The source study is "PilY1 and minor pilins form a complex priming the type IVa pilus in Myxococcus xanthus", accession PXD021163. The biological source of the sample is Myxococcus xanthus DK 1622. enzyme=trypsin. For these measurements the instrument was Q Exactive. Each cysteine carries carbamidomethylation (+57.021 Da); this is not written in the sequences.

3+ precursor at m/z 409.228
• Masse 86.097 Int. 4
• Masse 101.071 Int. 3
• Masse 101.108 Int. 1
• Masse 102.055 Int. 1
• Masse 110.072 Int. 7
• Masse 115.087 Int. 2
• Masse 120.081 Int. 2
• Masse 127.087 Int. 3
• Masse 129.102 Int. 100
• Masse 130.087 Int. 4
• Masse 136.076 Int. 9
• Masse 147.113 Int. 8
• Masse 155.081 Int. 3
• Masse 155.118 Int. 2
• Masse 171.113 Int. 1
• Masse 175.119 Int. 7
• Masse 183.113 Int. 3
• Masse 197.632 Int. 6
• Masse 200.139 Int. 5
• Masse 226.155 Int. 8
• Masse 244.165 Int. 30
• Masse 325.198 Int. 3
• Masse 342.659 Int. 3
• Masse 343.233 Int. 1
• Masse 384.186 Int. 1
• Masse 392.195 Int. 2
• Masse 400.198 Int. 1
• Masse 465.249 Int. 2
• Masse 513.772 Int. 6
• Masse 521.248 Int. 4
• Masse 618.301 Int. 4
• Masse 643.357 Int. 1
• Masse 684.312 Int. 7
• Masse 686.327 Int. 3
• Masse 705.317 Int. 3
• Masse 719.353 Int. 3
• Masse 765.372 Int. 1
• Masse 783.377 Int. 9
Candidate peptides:
1. AKPGTQHYVPK, probability 0.99
Modifications: none
Elemental formula: C56H88N16O15
Backbone bonds with an ion: 6 of 10
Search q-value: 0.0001
Precursor neutral mass: 1224.662 Da
Peak labels: immonium Q at 101.071 | immonium K at 101.108 | immonium H at 110.072 | y1-H2O at 129.102 | y1-NH3 at 130.087 | immonium Y at 136.076 | y1 at 147.113 | b2-NH3 at 183.113 | b2 at 200.139 | y2-H2O at 226.155 | y2 at 244.165 | y3 at 343.233 | int. PGTQ at 384.186 | int. HYV at 400.198 | y8(2+) at 465.249 | y9(2+) at 513.772 | int. PGTQH at 521.248 | y5 at 643.357 | int. PGTQHY at 684.312